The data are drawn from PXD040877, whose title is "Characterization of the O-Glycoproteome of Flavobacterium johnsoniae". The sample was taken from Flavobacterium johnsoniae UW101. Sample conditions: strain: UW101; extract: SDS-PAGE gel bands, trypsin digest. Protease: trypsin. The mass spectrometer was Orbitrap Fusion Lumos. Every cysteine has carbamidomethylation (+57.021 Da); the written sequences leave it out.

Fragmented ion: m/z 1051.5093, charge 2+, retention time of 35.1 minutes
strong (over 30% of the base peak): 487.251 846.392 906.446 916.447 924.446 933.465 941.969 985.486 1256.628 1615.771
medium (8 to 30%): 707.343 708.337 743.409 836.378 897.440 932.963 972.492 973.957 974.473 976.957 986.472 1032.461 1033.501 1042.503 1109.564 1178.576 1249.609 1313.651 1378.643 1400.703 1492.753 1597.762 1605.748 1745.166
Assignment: GVNPENLEAKGFGSSQPVASN
Posterior probability: 99%
PTMs: none
Elemental formula: C89H140N26O33
Intensity explained: 83%
Bond coverage: 12 of 20
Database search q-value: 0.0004
From protein: OmpA/MotB domain protein (Fjoh_0697, A5FM39)
Protein positions: 442-462
Neutral mass: 2101.004 Da
Stretches of unproven order: G1-N3, P4-L7, K10-G11, S15-Q16, P17-V18
Peak labels: 1615.77 b16; 487.25 y5; 916.45 y18(2+); 1256.63 b12; 906.45 b18(2+); 985.49 b20(2+); 846.39 y9; 941.97 b19(2+); 924.45 b9; 933.47 b19-17(2+); 1249.61 y13; 1378.64 y14; 897.44 b18-18(2+); 1313.65 b13; 836.38 b8-17; 1178.58 y12; 1400.70 b14; 707.34 b7-17; 976.96 b20-17(2+); 932.96 b19-18(2+); 1109.56 b11; 1042.50 prec-18(2+); 1032.46 y11-18; 1597.76 b16-18